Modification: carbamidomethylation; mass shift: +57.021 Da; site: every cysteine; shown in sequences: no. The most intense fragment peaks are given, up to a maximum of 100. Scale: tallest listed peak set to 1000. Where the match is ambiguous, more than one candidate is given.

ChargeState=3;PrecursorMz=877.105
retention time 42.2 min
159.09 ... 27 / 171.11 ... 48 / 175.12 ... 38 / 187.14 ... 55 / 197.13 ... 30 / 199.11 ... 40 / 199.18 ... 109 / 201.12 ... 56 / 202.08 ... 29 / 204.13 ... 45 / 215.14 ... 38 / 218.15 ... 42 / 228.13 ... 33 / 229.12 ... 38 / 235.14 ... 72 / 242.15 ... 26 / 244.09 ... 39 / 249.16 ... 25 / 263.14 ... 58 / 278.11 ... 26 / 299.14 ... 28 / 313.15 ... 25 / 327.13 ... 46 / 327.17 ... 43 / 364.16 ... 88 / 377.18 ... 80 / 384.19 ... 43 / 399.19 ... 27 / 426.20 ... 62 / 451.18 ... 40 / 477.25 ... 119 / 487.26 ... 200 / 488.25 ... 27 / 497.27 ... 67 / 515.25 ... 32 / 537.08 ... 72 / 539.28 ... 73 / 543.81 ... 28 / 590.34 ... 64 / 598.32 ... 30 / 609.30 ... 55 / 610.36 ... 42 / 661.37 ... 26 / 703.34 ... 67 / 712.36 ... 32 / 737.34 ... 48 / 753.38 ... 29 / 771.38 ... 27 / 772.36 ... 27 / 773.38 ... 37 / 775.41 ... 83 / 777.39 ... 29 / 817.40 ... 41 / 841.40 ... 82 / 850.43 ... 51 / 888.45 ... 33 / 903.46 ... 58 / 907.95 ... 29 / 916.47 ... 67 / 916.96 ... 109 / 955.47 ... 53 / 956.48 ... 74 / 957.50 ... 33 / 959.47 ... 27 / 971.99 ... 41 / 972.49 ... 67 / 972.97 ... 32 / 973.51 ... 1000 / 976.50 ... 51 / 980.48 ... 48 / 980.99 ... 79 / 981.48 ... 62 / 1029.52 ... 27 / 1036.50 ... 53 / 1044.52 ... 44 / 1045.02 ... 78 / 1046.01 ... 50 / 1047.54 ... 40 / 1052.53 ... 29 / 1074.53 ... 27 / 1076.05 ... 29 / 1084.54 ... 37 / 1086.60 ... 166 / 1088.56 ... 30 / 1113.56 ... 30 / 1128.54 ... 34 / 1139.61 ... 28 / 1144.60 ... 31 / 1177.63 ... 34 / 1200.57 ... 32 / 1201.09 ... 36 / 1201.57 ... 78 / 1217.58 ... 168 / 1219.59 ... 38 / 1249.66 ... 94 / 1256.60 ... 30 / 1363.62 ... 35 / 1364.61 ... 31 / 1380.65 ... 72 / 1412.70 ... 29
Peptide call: VYNPTQSLANEYYIPTNALLCGK
Confidence: confident, 99%
Molecular formula: C118H181N29O37S
Calculated mass: 2628.2894 Da
Matched intensity: 54%
Cleavages seen: 15 of 22
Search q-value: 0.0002
Precursor neutral mass: 2628.293 Da
Order not fixed by the main ion series: V1-Y2, P4-Q6, S7-L8, A9-N10, P15-T16, G22-K23
Interpreted peaks: 171.11 is int PT-CO; 199.11 is int PT; 201.12 is int SL; 204.13 is y2; 235.14 is a2; 244.09 is int NE; 263.14 is b2; 278.11 is int YN; 313.15 is int NPT; 327.17 is int PTQ; 364.16 is y3; 377.18 is b3; 384.19 is int PTNA; 477.25 is y4; 487.26 is y9++; 497.27 is int PTNAL; 543.81 is y10++; 590.34 is y5; 610.36 is int PTNALL; 661.37 is y6; 703.34 is b6; 771.38 is y13++; 772.36 is b7-H2O; 775.41 is y7; 903.46 is b8; 955.47 is y17-NH3++; 956.48 is b9-H2O; 973.51 is y9; 1086.60 is y10; 1200.57 is b11-NH3; 1217.58 is b11; 1249.66 is y11; 1256.60 is y22-H2O++; 1363.62 is b12-NH3; 1380.65 is b12; 1412.70 is y12

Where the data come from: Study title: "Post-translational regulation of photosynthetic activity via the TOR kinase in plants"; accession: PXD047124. Source species: Nicotiana benthamiana. Conditions of this sample: material: leaf. Peptides were generated by digestion with trypsin. Spectra were recorded on Q Exactive using HCD fragmentation.